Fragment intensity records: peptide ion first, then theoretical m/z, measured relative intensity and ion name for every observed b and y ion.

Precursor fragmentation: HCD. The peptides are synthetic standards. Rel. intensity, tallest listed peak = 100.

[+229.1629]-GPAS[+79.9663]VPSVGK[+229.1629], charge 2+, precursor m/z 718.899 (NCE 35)
287.192	36 = b1
358.729	3 = y5²⁺
376.276	25 = y1
384.244	4 = b2
433.297	31 = y2
455.282	22 = b3
532.366	10 = y3
619.398	7 = y4
716.450	100 = y5
815.519	16 = y6
818.401	2 = b6

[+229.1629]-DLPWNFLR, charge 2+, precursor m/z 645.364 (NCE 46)
175.119	48 = y1
288.203	6 = y2
345.197	100 = b1
435.271	5 = y3
458.281	81 = b2
549.314	5 = y4
555.334	15 = b3
735.394	4 = y5
741.413	15 = b4
832.446	12 = y6
855.456	13 = b5
945.531	20 = y7
1002.525	1 = b6

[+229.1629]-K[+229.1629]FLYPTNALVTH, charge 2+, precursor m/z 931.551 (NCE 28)
156.077	78 = y1
257.124	95 = y2
356.193	30 = y3
469.277	10 = y4
540.314	5 = y5
587.428	12 = b1
604.876	3 = b6²⁺
654.357	3 = y6
661.897	20 = b7²⁺
697.416	83 = b8²⁺
734.497	7 = b2
753.958	100 = b9²⁺
803.492	77 = b10²⁺
847.581	17 = b3
852.457	14 = y8
854.016	64 = b11²⁺
1010.644	40 = b4
1015.521	4 = y9
1275.673	2 = y11
1322.787	4 = b7
1393.824	10 = b8
1506.908	12 = b9
1605.977	15 = b10
1707.025	7 = b11

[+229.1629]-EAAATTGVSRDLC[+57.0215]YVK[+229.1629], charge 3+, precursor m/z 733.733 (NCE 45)
359.213	100 = b1
376.276	98 = y1
430.250	75 = b2
475.344	45 = y2
501.287	95 = b3
572.324	72 = b4
587.325	4 = b10²⁺
591.829	2 = y7²⁺
635.345	2 = y8²⁺
638.407	30 = y3
644.838	11 = b11²⁺
673.372	36 = b5
701.380	3 = b12²⁺
713.390	4 = y10²⁺
763.914	2 = y11²⁺
774.419	17 = b6
781.396	8 = b13²⁺
798.438	25 = y4
814.437	7 = y12²⁺
831.441	51 = b7
849.956	3 = y13²⁺
862.927	2 = b14²⁺
885.474	2 = y14²⁺
911.522	14 = y5
920.993	4 = y15²⁺
930.509	18 = b8
1017.541	6 = b9
1026.549	11 = y6
1288.669	2 = b11

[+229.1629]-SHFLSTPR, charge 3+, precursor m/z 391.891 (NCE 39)
175.119	89 = y1
227.634	18 = b2²⁺
272.172	15 = y2
301.168	5 = b3²⁺
317.202	69 = b1
373.219	9 = y3
454.261	100 = b2
460.251	55 = y4
500.277	5 = b7²⁺
573.336	37 = y5
601.330	12 = b3
720.404	6 = y6

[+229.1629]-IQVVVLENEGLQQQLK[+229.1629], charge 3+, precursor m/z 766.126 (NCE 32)
309.213	2 = y3²⁺
343.254	8 = b1
373.242	3 = y4²⁺
376.276	92 = y1
437.271	4 = y5²⁺
471.313	8 = b2
489.360	74 = y2
570.381	25 = b3
586.845	1 = y8²⁺
617.418	60 = y3
669.450	60 = b4
745.477	61 = y4
768.518	100 = b5
873.536	41 = y5
881.602	49 = b6
986.620	7 = y6
1010.645	48 = b7
1043.641	17 = y7
1124.688	14 = b8
1172.684	4 = y8
1253.730	15 = b9
1286.727	5 = y9
1310.752	20 = b10
1415.769	2 = y10
1423.836	14 = b11
1551.894	4 = b12

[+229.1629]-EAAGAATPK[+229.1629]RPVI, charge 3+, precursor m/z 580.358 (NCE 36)
231.170	10 = y2
328.223	25 = y3
359.213	62 = b1
430.250	35 = b2
469.821	37 = y6²⁺
484.324	12 = y4
501.287	27 = b3
520.345	9 = y7²⁺
555.863	9 = y8²⁺
558.308	53 = b4
619.893	22 = y10²⁺
628.374	39 = b9²⁺
629.346	100 = b5
655.411	30 = y11²⁺
690.930	69 = y12²⁺
700.383	80 = b6
706.425	10 = b10²⁺
801.430	34 = b7
938.635	22 = y6
1039.682	6 = y7
1238.778	5 = y10

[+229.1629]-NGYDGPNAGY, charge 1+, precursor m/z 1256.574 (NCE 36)
344.213	24 = b1
401.235	26 = b2
521.235	2 = y5
564.298	22 = b3
679.325	100 = b4
736.346	22 = b5
833.399	3 = b6
947.442	22 = b7
1018.479	4 = b8
1075.501	3 = b9

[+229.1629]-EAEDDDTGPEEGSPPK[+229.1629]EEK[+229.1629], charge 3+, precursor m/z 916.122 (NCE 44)
359.213	91 = b1
376.276	36 = y1
430.250	50 = b2
496.313	3 = y4²⁺
505.318	25 = y2
544.839	19 = y5²⁺
559.292	44 = b3
593.366	21 = y6²⁺
634.361	23 = y3
665.393	2 = y8²⁺
674.319	67 = b4
789.346	63 = b5
871.472	4 = y12²⁺
904.373	100 = b6
991.619	7 = y4
1005.421	21 = b7
1062.443	39 = b8
1088.672	24 = y5
1159.495	2 = b9
1185.724	17 = y6
1288.538	6 = b10
1329.778	2 = y8
1417.580	2 = b11
1474.602	2 = b12
1561.634	1 = b13

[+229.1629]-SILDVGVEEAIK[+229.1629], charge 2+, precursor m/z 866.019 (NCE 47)
317.202	100 = b1
376.276	51 = y1
430.286	47 = b2
489.360	14 = y2
543.370	18 = b3
560.397	15 = y3
658.397	93 = b4
689.440	5 = y4
757.466	10 = b5
814.487	21 = b6
818.482	4 = y5
913.556	4 = b7
917.551	1 = y6
974.572	3 = y7
1042.598	4 = b8
1073.640	1 = y8
1171.641	3 = b9

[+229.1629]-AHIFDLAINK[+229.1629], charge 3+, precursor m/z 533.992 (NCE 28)
276.179	6 = b3²⁺
302.205	8 = y3²⁺
337.724	1 = y4²⁺
349.713	7 = b4²⁺
376.276	11 = y1
394.266	1 = y5²⁺
407.226	100 = b5²⁺
438.266	8 = b2
463.768	62 = b6²⁺
490.319	49 = y2
499.287	59 = b7²⁺
551.350	4 = b3
555.829	2 = b8²⁺
603.403	20 = y3
674.440	9 = y4
787.524	1 = y5
813.446	4 = b5
902.551	2 = y6
926.530	1 = b6
997.567	4 = b7

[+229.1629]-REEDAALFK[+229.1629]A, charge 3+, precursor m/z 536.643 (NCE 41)
193.639	2 = b1²⁺
258.161	4 = b2²⁺
322.682	15 = b3²⁺
380.195	100 = b4²⁺
415.714	21 = b5²⁺
447.313	37 = y2
451.232	30 = b6²⁺
507.775	12 = b7²⁺
581.309	3 = b8²⁺
594.381	49 = y3
707.465	14 = y4
759.383	18 = b4
778.502	6 = y5
830.421	8 = b5
849.540	10 = y6
901.458	13 = b6
1014.542	7 = b7
1161.610	3 = b8